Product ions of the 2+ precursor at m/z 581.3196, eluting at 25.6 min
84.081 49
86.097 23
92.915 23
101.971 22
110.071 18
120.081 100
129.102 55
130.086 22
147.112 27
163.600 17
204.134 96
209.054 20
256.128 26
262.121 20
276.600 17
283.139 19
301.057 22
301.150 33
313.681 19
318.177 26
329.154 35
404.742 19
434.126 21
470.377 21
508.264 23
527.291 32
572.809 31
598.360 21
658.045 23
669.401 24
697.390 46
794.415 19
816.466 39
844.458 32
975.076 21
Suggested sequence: RGDVVVAFNGK
Est. probability: 99%
Alternative assignments: nothing close
Modified residues: none
Calculated mass: 1160.6302 Da
Precursor mass error: -4.8 ppm
Bond coverage: 7 of 10
Organism: Nitrospira moscoviensis
Neutral mass: 1160.625 Da
Order not shown by the fragments: R1-D3
Fragment assignments: imm K-NH3 at 84.081; imm F at 120.081; y1-H2O at 129.102; y1-NH3 at 130.086; y1 at 147.112; y2 at 204.134; y3-NH3 at 301.150; b6 2+ at 313.681; y3 at 318.177; b3 at 329.154; b10 2+ at 508.264; b5 at 527.291; precursor-NH3 2+ at 572.809; a7 at 669.401; b7 at 697.390; y8-NH3 at 816.466; b8 at 844.458

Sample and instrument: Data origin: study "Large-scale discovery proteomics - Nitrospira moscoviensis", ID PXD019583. The sample analysed here came from Nitrospira moscoviensis. The sample: run type: fraction series; strain: M-1; genome: NZ_CP011801.1; material: cells; medium: NOB mineral salts medium with nitrite; setting: membrane bioreactor, steady state; extract: soluble protein fraction, high pH reversed-phase fractionated; fraction: high pH fraction 4. Proteolysis: trypsin. Measurements were performed with Q Exactive as the instrument.